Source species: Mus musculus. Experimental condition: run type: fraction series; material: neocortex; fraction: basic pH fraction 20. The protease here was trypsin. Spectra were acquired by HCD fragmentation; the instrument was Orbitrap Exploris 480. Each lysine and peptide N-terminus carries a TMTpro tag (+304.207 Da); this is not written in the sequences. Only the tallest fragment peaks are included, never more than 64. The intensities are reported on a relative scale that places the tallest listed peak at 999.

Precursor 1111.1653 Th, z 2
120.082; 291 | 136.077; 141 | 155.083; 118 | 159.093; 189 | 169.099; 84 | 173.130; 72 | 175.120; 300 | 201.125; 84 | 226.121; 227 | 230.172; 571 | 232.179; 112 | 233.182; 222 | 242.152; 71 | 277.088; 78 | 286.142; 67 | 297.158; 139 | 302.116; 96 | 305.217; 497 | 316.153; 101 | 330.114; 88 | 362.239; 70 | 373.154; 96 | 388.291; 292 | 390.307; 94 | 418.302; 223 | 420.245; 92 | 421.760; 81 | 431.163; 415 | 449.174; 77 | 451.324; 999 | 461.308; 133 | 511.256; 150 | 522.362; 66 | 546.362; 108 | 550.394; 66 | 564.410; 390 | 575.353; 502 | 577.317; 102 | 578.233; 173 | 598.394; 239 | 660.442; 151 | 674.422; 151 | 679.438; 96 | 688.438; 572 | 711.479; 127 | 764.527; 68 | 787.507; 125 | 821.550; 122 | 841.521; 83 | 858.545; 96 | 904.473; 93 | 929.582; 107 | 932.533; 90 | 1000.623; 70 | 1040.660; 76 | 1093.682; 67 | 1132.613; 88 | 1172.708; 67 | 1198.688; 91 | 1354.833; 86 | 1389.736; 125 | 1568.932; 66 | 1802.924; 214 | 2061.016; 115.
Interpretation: LQQIAAAVENKVTDL
Assignment confidence: 90%
Molecular formula: C86[13C]14H171N21[15N]4O30
Monoisotopic mass: 2220.2975 Da
Explained intensity: 14%
Protein: Plexin-B1 (Plxnb1, Q8CJH3)
Residues: 2105-2119
Species: Mus musculus
Precursor neutral mass: 2220.316 Da
Order not shown by the fragments: V8-L15
Peak labels: 305.217 -> tag ion | 390.307 -> a1 | 418.302 -> b1 | 546.362 -> b2 | 674.422 -> b3 | 787.507 -> b4 | 841.521 -> b5-NH3 | 858.545 -> b5 | 929.582 -> b6 | 1000.623 -> b7